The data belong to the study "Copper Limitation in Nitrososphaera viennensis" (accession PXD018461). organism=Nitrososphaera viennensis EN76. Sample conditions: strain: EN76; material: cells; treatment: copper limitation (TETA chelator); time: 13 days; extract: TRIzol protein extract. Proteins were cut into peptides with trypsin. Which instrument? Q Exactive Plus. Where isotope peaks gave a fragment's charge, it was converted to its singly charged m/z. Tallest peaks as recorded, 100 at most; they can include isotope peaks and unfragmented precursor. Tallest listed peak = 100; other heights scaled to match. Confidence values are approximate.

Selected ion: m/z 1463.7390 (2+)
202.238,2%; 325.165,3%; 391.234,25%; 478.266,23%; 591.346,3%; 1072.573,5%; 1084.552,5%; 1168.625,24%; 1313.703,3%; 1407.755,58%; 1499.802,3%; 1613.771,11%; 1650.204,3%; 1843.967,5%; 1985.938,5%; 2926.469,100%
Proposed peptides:
1. GVAGIESLSKELEGQC[+57.0215]ALMFTNISPFK: 0.60
Precursor neutral mass: 2925.463 Da
Fragment ions:
ion	m/z
y(3)	391.23
y(4)	478.27
y(5)	591.35
y(9)	1084.55
b(13)	1313.70
y(14)	1613.77
prec	2926.47